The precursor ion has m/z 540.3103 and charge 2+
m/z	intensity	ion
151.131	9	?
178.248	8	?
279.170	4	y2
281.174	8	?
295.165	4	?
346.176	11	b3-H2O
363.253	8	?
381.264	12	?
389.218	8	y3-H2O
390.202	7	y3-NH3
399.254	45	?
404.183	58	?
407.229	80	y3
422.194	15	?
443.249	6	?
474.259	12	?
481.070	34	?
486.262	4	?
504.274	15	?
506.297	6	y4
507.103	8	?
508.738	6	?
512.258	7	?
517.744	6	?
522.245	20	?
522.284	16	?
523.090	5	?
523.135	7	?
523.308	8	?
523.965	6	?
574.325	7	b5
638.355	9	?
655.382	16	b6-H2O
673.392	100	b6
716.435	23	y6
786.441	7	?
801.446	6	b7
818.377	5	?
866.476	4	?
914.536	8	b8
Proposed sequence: YSIPLVQLF
Confidence in the match: firm, 99%
Modified residues: none; Calculated monoisotopic mass: 1078.6063 Da; Explained intensity: 44%; Stretches of unproven order: Y1-I3, P4-L5

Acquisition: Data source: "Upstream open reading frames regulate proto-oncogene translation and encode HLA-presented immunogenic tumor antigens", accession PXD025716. This sample is of Homo sapiens origin. Sample details: material: CD34-enriched hematopoietic progenitor cells from mobilized blood; clinical group: benign (no hematological malignancy); extract: HLA class I peptides (W6/32 immunoaffinity); method: nano-LC-MS/MS, Orbitrap Fusion Lumos, CID, positive. Sample preparation did not include digestion with a protease. Frag. method: CID.